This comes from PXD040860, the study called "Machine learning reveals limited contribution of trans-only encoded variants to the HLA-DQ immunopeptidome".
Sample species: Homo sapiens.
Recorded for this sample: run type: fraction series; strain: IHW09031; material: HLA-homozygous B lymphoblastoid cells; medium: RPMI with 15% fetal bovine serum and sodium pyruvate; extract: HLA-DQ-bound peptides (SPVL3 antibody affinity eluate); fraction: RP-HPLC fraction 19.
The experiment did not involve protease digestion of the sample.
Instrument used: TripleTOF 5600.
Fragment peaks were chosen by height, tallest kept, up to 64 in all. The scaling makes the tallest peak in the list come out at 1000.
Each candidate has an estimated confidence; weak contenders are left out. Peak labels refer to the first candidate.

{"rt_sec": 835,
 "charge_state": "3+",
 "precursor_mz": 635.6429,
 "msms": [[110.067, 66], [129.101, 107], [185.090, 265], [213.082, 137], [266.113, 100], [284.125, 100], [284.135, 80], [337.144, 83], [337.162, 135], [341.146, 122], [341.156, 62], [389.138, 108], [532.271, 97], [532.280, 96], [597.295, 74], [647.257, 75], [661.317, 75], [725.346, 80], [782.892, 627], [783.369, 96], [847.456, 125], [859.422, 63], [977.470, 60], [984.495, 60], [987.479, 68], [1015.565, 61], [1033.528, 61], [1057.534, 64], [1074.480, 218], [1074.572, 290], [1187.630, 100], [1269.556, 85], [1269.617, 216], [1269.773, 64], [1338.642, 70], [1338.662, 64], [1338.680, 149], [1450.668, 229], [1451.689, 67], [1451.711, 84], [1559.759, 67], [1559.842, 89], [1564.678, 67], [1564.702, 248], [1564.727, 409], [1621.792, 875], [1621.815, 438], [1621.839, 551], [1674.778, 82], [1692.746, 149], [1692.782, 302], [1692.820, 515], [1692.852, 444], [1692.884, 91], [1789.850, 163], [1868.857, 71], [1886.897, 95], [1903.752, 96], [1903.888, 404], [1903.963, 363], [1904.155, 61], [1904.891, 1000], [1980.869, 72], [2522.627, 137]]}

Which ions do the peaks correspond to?
a2 = 185.090, b2 = 213.082, b3-H2O = 266.113, b3 = 284.125, b4 = 341.146, y4 = 532.271, y16+++ = 597.295, y5 = 661.317, y12-H2O++ = 725.346, y13++ = 782.892, b9 = 987.479, y9-NH3 = 1057.534, y9 = 1074.572, y11 = 1338.662, y12-NH3 = 1450.668, y12-NH3 iso1 = 1451.689, y13 = 1564.727, y14 = 1621.792, y15-H2O = 1674.778, y15 = 1692.820, y16 = 1789.850, precursor = 1904.891

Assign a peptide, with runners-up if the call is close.
DPAGPEYTRASVEERLD
Est. probability: 99%